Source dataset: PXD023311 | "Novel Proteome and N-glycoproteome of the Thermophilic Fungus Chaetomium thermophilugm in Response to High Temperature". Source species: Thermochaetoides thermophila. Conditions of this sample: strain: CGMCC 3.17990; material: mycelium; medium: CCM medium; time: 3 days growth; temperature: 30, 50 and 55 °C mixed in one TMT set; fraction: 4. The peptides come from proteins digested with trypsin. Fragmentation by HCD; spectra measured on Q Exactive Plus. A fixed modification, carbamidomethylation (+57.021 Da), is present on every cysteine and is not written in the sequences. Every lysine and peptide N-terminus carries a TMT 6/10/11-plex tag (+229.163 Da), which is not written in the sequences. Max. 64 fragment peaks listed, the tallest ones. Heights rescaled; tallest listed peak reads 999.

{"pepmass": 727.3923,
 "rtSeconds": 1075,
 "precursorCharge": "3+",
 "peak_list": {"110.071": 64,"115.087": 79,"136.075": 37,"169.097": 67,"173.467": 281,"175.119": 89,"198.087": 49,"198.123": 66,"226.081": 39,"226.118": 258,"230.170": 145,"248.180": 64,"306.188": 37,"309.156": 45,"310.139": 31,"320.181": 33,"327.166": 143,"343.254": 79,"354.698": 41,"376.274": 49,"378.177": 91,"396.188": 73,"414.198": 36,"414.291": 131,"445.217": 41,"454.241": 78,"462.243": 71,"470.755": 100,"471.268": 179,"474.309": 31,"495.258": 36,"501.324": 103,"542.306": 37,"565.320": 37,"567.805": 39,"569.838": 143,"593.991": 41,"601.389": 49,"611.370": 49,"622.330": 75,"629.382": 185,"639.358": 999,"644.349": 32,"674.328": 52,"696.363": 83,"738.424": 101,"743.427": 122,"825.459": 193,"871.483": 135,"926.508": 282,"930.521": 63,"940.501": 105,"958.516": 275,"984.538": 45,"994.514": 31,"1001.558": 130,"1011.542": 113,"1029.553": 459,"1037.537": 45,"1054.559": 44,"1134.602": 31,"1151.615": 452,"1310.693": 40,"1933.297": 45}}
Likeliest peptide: LASQNQSAPQTSVPAPAQR, probability 0.99
Calculated monoisotopic mass: 2179.1548 Da
Mass error: +0.1 ppm
Cleavages seen: 16 of 18
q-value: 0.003
Protein's organism: Chaetomium thermophilum
Neutral mass: 2179.155 Da
Peptide ends: one end was not made by the enzyme
Order not shown by the fragments: P16-Q18
Annotation:
ion	m/z
y6	639.358
b8	1029.553
y11	1151.615
y9	926.508
b7	958.516
internal PQ	226.118
y8	825.459
b4	629.382
y4	471.268
cleaved tag	230.170
internal PQT	327.166
b6	871.483
b2	414.291
a8	1001.558
b5	743.427
b8-H2O	1011.542
b7-H2O	940.501
b3	501.324
y7	738.424
y1	175.119
b1	343.254
y4-NH3	454.241
y6-NH3	622.330
internal AP	169.097
internal PQ-CO	198.123
a7	930.521
b4-H2O	611.370
a4	601.389
y10-NH3	1037.537
internal PQT-H2O	309.156
y10	1054.559
y11-NH3^2+	567.805
y5	542.306
internal PQTS	414.198
y6^2+	320.181